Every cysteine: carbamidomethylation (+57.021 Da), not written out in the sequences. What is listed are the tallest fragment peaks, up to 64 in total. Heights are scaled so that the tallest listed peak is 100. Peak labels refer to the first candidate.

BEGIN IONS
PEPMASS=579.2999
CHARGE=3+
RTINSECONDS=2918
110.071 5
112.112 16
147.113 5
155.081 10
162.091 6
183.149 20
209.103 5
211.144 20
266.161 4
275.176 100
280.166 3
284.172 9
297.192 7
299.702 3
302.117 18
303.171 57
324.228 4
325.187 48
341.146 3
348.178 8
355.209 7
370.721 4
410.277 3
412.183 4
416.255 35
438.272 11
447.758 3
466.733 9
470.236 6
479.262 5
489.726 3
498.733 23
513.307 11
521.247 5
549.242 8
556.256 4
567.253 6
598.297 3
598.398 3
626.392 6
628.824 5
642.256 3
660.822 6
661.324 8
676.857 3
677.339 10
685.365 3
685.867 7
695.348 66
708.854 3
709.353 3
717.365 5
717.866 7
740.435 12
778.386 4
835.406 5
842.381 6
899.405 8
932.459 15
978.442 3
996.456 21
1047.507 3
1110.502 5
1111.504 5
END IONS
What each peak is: 147.113 (y1 +K) | 284.172 (y2 +H) | 355.209 (y3 +A) | 470.236 (y4 +D) | 598.297 (y5 +Q) | 695.348 (y6 +P) | 348.178 (y6++) | 842.381 (y7 +M[Oxidation]) | 899.405 (y8 +G) | 996.456 (y9 +P) | 498.733 (y9++) | 1110.502 (y10 +N) | 660.822 (y12++ +PI) | 717.365 (y13++ +L) | 303.171 (b2 +[Delta:H(2)C(2)]-YI) | 416.255 (b3 +L) | 513.307 (b4 +P) | 626.392 (b5 +I) | 740.435 (b6 +N) | 266.161 (y2-H2O) | 677.339 (y6-H2O) | 778.386 (y7-CH4SO) | 835.406 (y8-CH4SO) | 932.459 (y9-CH4SO) | 978.442 (y9-H2O) | 466.733 (y9-CH4SO++) | 489.726 (y9-H2O++) | 628.824 (y12-CH4SO++) | 685.365 (y13-CH4SO++) | 708.854 (y13-NH3++) | 162.091 (a1) | 275.176 (a2) | 598.398 (a5) | 155.081 (internal PG) | 183.149 (internal LP-CO) | 209.103 (internal AH) | 211.144 (internal LP) | 302.117 (internal PGM[Oxidation]) | 324.228 (internal ILP) | 325.187 (internal PIN) | 341.146 (internal PQD) | 412.183 (internal PQDA) | 438.272 (internal LPIN) | 479.262 (internal PINPG) | 549.242 (internal PQDAH) | 642.256 (internal PGM[Oxidation]PQD) | 110.071 (immonium H) | 661.324 (y12++ isotope) | 709.353 (y13-NH3++ isotope) | 717.866 (y13++ isotope) | 1111.504 (y10 isotope)
Likeliest peptide: [Delta:H(2)C(2)]-YILPINPGM[Oxidation]PQDAHK (strong, 90%)
Modifications: an acetaldehyde adduct on the N-terminus and oxidation on M9
Theoretical neutral mass: 1734.8763 Da
Mass error: +0.9 ppm
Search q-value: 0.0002
Residues whose order the peaks leave open: Y1-I2

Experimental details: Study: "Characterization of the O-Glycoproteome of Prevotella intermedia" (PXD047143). Sample source (organism): Prevotella intermedia ATCC 25611 = DSM 20706. The proteins underwent trypsin digestion. The mass spectrometer was Orbitrap Fusion Lumos.